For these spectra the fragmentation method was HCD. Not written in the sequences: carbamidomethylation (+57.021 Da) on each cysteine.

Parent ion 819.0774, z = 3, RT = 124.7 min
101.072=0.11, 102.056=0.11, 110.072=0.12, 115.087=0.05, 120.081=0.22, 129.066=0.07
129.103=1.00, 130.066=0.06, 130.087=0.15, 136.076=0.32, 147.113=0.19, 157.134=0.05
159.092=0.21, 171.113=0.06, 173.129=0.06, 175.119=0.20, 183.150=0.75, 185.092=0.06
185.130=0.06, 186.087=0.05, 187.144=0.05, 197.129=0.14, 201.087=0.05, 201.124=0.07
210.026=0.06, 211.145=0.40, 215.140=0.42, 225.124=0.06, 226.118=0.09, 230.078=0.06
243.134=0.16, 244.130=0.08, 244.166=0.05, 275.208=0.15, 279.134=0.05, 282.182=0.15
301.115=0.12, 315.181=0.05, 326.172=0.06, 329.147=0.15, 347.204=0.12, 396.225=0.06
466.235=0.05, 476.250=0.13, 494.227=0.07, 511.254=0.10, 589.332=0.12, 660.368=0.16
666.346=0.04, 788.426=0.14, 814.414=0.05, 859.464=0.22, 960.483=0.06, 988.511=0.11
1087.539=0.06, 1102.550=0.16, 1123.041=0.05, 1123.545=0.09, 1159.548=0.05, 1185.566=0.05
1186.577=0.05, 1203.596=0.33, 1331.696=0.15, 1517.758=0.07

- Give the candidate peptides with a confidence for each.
  PLANDVAEQWKTNEAQAIETAR (confident)

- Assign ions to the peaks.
  175.119 [y1] | 347.204 [y3] | 476.250 [y4] | 589.332 [y5] | 660.368 [y6] | 788.426 [y7] | 859.464 [y8] | 988.511 [y9] | 1102.550 [y10] | 1203.596 [y11] | 1331.696 [y12] | 666.346 [y12^2] | 1517.758 [y13] | 1087.539 [y19^2] | 1123.041 [y20^2] | 211.145 [b2] | 282.182 [b3] | 396.225 [b4] | 511.254 [b5] | 1186.577 [y11-17] | 814.414 [y14-18^2] | 494.227 [b5-17] | 183.150 [a2] | 157.134 [int LA-28] | 171.113 [int VA] | 185.130 [int LA] | 186.087 [int AN] | 201.087 [int AE] | 215.140 [int IE-28] | 225.124 [int IE-18] | 230.078 [int ND] | 243.134 [int IE] | 301.115 [int AND] | 315.181 [int WK] | 329.147 [int NDV] | 101.072 [Imm-Q] | 102.056 [Imm-E] | 159.092 [Imm-W] | 1123.545 [y20^2 isotope]

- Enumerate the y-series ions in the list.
  y1, y3, y4, y5, y6, y7, y8, y9, y10, y11, y12, y13, y19 and y20.

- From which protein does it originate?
  Ubiquitin-conjugating enzyme E2 N (UBE2N, P61088), residues 120 to 141.